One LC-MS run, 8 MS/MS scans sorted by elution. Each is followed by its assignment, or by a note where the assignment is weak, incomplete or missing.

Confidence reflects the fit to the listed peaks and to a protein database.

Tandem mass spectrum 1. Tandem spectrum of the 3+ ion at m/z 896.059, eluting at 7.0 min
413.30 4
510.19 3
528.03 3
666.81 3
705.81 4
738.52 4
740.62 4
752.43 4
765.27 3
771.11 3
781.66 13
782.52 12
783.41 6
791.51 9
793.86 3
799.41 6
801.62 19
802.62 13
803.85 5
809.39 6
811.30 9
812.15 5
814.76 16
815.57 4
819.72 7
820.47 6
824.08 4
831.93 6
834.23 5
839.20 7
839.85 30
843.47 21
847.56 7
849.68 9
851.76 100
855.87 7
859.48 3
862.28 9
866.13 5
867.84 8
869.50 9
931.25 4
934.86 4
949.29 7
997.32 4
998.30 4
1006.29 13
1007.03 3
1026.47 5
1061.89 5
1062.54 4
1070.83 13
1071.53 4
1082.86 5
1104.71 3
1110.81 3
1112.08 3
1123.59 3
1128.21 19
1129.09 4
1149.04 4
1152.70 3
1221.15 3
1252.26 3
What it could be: {"EDGEDENEEGTASEHGGQNKEPAKK picked at isotope +1": "strong, 95%"}
Monoisotopic mass: 2684.1434 Da | Share of listed intensity explained: 16% | Backbone bonds with an ion: 5 of 24 | Observed mass: 2685.155 Da (M+1 peak)
Labelled peaks:
  791.51 y15²⁺
  811.30 y16-H2O²⁺ or y16-NH3²⁺
  814.76 y23³⁺ or y7
  1006.29 y19²⁺
  1070.83 y20²⁺
  1128.21 y21²⁺
  1221.15 y23²⁺

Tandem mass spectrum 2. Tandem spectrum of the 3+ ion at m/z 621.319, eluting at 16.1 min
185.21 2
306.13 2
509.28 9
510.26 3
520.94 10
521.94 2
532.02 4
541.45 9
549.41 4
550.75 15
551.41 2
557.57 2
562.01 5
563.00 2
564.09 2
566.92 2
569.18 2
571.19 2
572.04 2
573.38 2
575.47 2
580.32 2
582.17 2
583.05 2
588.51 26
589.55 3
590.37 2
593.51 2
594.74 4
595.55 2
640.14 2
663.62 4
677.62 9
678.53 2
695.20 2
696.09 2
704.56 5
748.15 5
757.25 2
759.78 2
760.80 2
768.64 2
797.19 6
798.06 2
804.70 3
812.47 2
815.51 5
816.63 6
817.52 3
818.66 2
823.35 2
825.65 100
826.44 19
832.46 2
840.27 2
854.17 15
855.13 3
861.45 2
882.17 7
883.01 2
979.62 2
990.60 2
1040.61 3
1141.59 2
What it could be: {"VLGGQERPGPGPAHPGGAAH": "very strong, 99%"}
Monoisotopic mass: 1860.9343 Da | Share of listed intensity explained: 57% | Backbone bonds with an ion: 8 of 19 | Observed mass: 1860.935 Da
Labelled peaks:
  185.21 a2
  509.28 y6
  510.26 y6+i
  550.75 y18³⁺
  562.01 y13²⁺
  588.51 y19³⁺
  640.14 y14²⁺
  677.62 b14²⁺
  704.56 y15²⁺
  797.19 y17²⁺
  825.65 y18²⁺
  854.17 b19²⁺
  882.17 y19²⁺

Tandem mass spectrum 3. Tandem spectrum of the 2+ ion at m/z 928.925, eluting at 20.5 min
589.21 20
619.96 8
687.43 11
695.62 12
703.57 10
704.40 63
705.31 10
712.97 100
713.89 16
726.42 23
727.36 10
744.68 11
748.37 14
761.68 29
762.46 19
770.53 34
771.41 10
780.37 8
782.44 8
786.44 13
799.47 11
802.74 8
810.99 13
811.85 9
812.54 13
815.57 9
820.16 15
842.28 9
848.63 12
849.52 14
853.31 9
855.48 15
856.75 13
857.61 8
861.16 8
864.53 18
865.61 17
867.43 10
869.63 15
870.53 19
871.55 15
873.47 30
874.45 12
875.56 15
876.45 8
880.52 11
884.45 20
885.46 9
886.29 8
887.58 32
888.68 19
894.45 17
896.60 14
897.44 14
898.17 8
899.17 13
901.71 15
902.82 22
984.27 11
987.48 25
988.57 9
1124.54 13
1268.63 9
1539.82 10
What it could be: {"FAVN[Deamidated]GENHNFHTANQR": "strong, 95%"}
Monoisotopic mass: 1855.8350 Da | Share of listed intensity explained: 33% | Backbone bonds with an ion: 8 of 15 | Observed mass: 1855.835 Da
Labelled peaks:
  589.21 y5
  619.96 y10²⁺
  712.97 y12²⁺
  726.42 y6
  727.36 y6+i
  770.53 y13²⁺
  855.48 y7-H2O or y15²⁺
  870.53 b8
  873.47 y7
  874.45 y7+i
  987.48 y8
  988.57 y8+i
  1124.54 y9
  1268.63 b11
  1539.82 y13

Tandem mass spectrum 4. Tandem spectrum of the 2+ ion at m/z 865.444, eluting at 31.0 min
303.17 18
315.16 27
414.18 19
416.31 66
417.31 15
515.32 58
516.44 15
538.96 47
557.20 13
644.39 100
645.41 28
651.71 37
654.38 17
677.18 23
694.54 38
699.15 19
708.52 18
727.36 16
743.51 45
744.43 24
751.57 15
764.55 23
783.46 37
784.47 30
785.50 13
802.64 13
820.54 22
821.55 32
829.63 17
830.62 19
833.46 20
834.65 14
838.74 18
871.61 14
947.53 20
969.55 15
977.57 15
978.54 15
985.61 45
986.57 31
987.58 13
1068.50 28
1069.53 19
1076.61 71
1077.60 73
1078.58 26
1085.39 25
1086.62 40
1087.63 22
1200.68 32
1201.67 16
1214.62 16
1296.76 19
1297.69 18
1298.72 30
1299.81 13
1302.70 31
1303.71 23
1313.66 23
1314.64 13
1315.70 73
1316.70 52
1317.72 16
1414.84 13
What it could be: {"SNLVDNTNQVEVLQR picked at isotope +1": "strong, 85%"}
Monoisotopic mass: 1727.8802 Da | Share of listed intensity explained: 52% | Backbone bonds with an ion: 13 of 14 | Observed mass: 1728.873 Da (M+1 peak)
Labelled peaks:
  303.17 y2
  315.16 b3
  414.18 b4
  416.31 y3
  417.31 y3+i
  515.32 y4
  516.44 y4+i
  644.39 y5
  645.41 y5+i
  727.36 b7-NH3
  743.51 y6
  764.55 y13²⁺
  821.55 y14²⁺
  871.61 y7
  969.55 b9-NH3
  985.61 y8
  1068.50 b10-NH3
  1069.53 b10-NH3+i
  1086.62 y9
  1087.63 y9+i
  1200.68 y10
  1201.67 y10+i
  1214.62 b11
  1298.72 y11-NH3
  1299.81 y11-NH3+i
  1313.66 b12
  1314.64 b12+i
  1315.70 y11
  1316.70 y11+i
  1414.84 y12

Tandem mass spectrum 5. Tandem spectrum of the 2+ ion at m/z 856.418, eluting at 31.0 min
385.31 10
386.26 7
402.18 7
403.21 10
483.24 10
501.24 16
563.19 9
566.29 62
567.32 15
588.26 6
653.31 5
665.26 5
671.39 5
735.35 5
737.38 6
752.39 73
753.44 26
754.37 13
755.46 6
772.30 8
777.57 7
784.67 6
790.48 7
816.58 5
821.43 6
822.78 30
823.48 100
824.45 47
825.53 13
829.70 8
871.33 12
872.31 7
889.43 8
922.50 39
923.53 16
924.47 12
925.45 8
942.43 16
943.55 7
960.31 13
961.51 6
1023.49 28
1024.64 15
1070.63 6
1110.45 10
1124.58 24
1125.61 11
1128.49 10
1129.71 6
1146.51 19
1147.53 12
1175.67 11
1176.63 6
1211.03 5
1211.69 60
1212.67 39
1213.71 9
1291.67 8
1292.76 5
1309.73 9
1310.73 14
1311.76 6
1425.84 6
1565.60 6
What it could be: {"ASQDVSTTVAWYQQK": "very strong, 99%"}
Monoisotopic mass: 1710.8213 Da | Share of listed intensity explained: 76% | Backbone bonds with an ion: 12 of 14 | Observed mass: 1710.821 Da
Labelled peaks:
  402.18 b4
  403.21 y3
  483.24 b5-H2O
  501.24 b5
  566.29 y4
  567.32 y4+i
  588.26 b6
  671.39 b7-H2O
  735.35 y5-NH3
  752.39 y5
  753.44 y5+i
  772.30 b8-H2O
  777.57 y13²⁺
  790.48 b8
  823.48 y6
  824.45 y6+i
  871.33 b9-H2O
  889.43 b9
  922.50 y7
  923.53 y7+i
  942.43 b10-H2O
  1023.49 y8
  1024.64 y8+i
  1124.58 y9
  1125.61 y9+i
  1128.49 b11-H2O
  1146.51 b11
  1147.53 b11+i
  1211.69 y10
  1212.67 y10+i
  1291.67 b12-H2O
  1309.73 b12
  1310.73 y11
  1311.76 y11+i
  1425.84 y12
  1565.60 b14

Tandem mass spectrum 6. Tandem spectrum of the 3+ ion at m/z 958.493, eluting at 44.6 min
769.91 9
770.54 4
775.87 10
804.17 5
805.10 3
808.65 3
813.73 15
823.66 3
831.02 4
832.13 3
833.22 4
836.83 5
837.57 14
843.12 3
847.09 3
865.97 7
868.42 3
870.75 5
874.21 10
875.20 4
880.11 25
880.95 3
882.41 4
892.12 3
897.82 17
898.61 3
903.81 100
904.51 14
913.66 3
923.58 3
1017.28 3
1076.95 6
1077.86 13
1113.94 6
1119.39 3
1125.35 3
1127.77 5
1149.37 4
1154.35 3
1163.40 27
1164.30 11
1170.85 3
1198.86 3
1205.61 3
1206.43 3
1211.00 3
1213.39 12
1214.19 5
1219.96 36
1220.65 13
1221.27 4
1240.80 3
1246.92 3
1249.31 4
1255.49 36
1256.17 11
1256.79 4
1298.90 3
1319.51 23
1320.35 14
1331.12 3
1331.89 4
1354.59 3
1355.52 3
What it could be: {"VIGTLEEVHM[Oxidation]PQNGINHPGITALAQAF": "weak, 45%"}
Observed mass: 2872.457 Da
Labelled peaks:
  775.87 b22³⁺
  813.73 b23³⁺
  880.11 b25³⁺
  903.81 b26³⁺
  1163.40 b22²⁺
  1219.96 b23²⁺
  1255.49 b24²⁺
  1319.51 b25²⁺

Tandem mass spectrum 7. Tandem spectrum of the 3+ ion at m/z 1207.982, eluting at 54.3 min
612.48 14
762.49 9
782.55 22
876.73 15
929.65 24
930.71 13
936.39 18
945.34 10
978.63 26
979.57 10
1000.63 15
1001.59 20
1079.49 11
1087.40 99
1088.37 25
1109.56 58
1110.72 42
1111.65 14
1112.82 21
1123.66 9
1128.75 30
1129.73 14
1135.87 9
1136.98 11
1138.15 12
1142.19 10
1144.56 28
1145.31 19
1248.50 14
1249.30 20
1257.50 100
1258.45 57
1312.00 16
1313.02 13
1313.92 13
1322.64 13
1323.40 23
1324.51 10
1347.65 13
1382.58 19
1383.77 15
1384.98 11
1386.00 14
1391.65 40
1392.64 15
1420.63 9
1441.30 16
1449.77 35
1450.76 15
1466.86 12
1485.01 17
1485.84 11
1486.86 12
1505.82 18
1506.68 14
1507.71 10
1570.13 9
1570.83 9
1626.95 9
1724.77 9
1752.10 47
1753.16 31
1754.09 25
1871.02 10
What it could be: {"VIGTLEEVHMPQN[Deamidated]GINHPGITALAQAFAVNPLLR": "strong, 95%"}
Monoisotopic mass: 3620.9137 Da | Share of listed intensity explained: 59% | Backbone bonds with an ion: 14 of 33 | Observed mass: 3620.924 Da
Labelled peaks:
  612.48 y5
  782.55 y7
  876.73 y17²⁺
  929.65 y8
  930.71 y8+i
  936.39 b17²⁺ or y18-H2O²⁺
  945.34 y18²⁺
  978.63 b9
  979.57 b9+i
  1000.63 y9
  1087.40 y21²⁺
  1109.56 b10
  1110.72 b10+i
  1128.75 y10
  1129.73 y10+i
  1135.87 y22-H2O²⁺
  1257.50 y24²⁺
  1312.00 b25²⁺
  1313.92 y25-H2O²⁺
  1322.64 y25²⁺
  1391.65 y26²⁺
  1449.77 b13
  1450.76 b13+i
  1485.01 y14
  1485.84 y14+i
  1570.13 y29²⁺
  1724.77 b33²⁺
  1752.10 y17
  1753.16 y17+i
  1871.02 b17

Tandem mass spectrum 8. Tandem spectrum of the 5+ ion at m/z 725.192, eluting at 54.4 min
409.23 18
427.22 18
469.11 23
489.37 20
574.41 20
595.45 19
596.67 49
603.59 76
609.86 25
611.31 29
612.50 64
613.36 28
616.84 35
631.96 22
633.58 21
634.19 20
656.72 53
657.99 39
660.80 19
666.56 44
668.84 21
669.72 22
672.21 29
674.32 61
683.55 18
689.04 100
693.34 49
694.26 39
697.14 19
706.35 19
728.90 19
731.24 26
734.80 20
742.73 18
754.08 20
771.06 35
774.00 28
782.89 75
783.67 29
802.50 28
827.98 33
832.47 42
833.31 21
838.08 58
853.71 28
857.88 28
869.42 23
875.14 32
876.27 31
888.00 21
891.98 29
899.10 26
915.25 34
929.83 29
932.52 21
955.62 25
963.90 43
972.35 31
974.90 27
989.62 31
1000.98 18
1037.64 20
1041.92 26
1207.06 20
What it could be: {"VIGTLEEVHMPQN[Deamidated]GINHPGITALAQAFAVNPLLR": "moderate, 65%", "VIGTLEEVHMPQNGIN[Deamidated]HPGITALAQAFAVNPLLR": "very weak, 10%", "VIGTLEEVHMPQ[Deamidated]NGINHPGITALAQAFAVNPLLR": "very weak, 10%"}
The fragments leave the site open.
Observed mass: 3620.924 Da
Labelled peaks (best match):
  612.50 y5
  656.72 b18³⁺ or y12²⁺
  693.34 y6-H2O
  706.35 y20³⁺
  754.08 b14²⁺
  771.06 b22³⁺
  827.98 y16²⁺
  875.14 b25³⁺

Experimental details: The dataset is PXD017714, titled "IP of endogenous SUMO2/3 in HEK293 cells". The sample analysed here came from Homo sapiens. Recorded for this sample: strain: HEK293 Flp-In T-REx; material: cells; genotype: tetracycline-inducible BirA*-glucocorticoid receptor (wild type GR); treatment: vehicle (ethanol); time: 2 h; temperature: 37 °C (no heat shock); extract: SUMO2/3 immunoprecipitation. Proteolysis was carried out with trypsin. How were the spectra acquired? On LTQ Orbitrap Elite, using CID. The fragment scans are low resolution (about ±0.5 m/z).